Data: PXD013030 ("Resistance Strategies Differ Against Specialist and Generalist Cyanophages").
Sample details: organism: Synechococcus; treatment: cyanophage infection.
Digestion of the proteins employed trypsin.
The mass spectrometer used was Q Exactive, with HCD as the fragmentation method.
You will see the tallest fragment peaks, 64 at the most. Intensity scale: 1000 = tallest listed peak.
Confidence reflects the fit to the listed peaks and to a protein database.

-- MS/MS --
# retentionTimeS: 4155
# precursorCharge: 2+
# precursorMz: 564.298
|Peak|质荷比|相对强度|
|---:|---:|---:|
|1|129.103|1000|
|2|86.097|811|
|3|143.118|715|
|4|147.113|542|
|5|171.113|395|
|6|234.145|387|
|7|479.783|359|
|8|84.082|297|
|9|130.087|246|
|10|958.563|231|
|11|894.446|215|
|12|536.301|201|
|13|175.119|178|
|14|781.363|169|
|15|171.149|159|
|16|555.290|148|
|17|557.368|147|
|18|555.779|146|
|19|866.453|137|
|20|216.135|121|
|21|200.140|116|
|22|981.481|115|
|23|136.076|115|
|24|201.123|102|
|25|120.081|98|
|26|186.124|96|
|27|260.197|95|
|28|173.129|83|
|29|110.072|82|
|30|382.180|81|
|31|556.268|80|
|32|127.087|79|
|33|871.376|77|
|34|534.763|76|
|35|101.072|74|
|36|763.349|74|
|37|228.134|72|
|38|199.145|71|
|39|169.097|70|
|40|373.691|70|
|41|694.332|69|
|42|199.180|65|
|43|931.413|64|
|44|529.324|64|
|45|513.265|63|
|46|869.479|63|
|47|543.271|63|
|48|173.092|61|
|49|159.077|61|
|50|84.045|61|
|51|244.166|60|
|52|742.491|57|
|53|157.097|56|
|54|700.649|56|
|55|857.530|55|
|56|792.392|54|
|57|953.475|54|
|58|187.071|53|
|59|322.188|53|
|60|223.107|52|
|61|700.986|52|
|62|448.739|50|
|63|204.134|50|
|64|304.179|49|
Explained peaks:
147.113  y_1 +K
234.145  y_2 +S
694.332  b_5
781.363  b_6 +S
894.446  b_7 +L
981.481  b_8 +S
129.103  y_1-H2O
130.087  y_1-NH3
216.135  y_2-H2O
763.349  b_6-H2O
382.180  b_6-H2O++
866.453  a_7
555.290  precursor-H2O++
555.779  precursor-NH3++
84.082  imm(K-NH3)
86.097  imm(L/I)
136.076  imm(Y)
Possible peptides: {"(+57.02)-RPGYYSLSK": 0.30}